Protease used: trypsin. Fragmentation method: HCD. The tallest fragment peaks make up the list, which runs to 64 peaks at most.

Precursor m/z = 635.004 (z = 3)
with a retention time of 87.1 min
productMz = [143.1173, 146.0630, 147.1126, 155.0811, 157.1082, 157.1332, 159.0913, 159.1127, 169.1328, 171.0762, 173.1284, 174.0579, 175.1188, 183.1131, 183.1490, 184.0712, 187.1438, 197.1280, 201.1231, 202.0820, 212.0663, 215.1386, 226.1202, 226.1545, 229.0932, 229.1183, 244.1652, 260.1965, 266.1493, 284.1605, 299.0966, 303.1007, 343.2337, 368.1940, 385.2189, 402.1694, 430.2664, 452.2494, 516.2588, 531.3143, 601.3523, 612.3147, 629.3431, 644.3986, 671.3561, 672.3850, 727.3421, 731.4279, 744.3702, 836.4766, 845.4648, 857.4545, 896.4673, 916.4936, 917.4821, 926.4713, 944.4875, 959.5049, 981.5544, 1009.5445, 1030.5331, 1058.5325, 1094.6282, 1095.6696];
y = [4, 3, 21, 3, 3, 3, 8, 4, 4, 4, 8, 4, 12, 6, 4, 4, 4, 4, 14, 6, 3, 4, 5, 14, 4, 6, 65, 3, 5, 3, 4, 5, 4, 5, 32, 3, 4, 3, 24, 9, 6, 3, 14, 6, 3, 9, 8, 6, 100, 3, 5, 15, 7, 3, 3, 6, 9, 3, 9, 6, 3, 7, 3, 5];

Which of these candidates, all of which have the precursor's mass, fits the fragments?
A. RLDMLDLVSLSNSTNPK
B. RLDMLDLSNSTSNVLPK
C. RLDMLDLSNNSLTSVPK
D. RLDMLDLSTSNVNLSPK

Candidate C: RLDMLDLSNNSLTSVPK. Per candidate, the matched b and y ions number 7 for A, 11 for B, 15 for C and 9 for D.

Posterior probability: 0.99
Interpreted peaks:
- y1 +K, 147.1126
- y2 +P, 244.1652
- y3 +V, 343.2337
- y4 +S, 430.2664
- y5 +T, 531.3143
- y6 +L, 644.3986
- y7 +S, 731.4279
- y8 +N, 845.4648
- b3 +RLD, 385.2189
- b4 +M, 516.2588
- b5 +L, 629.3431
- b6 +D, 744.3702
- b7 +L, 857.4545
- b8 +S, 944.4875
- b9 +N, 1058.5325
- y2-H2O, 226.1545
- b3-NH3, 368.1940
- b5-NH3, 612.3147
- b6-NH3, 727.3421
- b8-H2O, 926.4713
- a5, 601.3523
- a8, 916.4936
- a9, 1030.5331
- int(VP-CO), 169.1328
- int(LS-CO), 173.1284
- int(LS-H2O), 183.1131
- int(SN-H2O), 184.0712
- int(LT-CO), 187.1438
- int(VP), 197.1280
- int(LS), 201.1231
- int(SN), 202.0820
- int(LT), 215.1386
- int(NN), 229.0932
- int(LD), 229.1183
- int(SVP-H2O), 266.1493
- int(SVP), 284.1605